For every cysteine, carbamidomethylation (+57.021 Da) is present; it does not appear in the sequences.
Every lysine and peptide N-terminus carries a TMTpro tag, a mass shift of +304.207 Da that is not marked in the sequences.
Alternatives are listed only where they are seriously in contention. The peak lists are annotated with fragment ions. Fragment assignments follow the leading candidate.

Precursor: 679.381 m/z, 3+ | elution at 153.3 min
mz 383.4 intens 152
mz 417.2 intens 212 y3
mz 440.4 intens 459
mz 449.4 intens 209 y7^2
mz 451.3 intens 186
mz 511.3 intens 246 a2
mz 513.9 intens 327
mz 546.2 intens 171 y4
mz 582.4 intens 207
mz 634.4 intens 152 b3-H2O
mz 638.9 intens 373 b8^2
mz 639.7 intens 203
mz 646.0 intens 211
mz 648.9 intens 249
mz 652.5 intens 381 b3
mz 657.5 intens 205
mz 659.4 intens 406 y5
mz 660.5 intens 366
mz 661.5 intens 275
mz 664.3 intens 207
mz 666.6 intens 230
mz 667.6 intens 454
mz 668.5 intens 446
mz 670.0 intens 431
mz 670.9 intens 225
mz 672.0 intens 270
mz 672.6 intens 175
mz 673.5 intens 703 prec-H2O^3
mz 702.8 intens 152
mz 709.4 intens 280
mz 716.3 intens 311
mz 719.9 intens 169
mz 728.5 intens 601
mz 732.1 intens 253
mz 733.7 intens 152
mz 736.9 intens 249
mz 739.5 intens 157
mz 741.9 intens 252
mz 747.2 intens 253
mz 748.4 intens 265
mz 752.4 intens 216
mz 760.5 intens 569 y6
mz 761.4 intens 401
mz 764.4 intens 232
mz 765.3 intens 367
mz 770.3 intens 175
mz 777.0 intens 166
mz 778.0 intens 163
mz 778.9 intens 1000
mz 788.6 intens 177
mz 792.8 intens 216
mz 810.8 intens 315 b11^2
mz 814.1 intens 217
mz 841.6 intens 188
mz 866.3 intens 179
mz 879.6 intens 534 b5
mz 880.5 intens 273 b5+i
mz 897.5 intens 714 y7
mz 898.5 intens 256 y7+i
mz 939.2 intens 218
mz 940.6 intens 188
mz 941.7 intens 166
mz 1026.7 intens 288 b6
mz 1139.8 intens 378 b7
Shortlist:
1. SFLINFIHTLENQR [0.99]
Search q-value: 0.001
From protein: Plexin-B2 (PLXNB2, O15031)
Taxon: Homo sapiens
Precursor neutral mass: 2035.121 Da
Order not shown by the fragments: S1-L3, I4-N5, N12-R14

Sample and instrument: The biological source of the sample is Homo sapiens. Sample conditions: strain: HEK293A; material: cells; extract: streptavidin pulldown of biotinylated proteins; multiplexed conditions: Galphaq(Q209L)-TurboID, Galphaq(wild type)-TurboID, TurboID-CaaX control. Protein cleavage by trypsin. Instrument: Orbitrap Fusion (fragmentation by CID). Fragment m/z values are accurate only to about 0.5.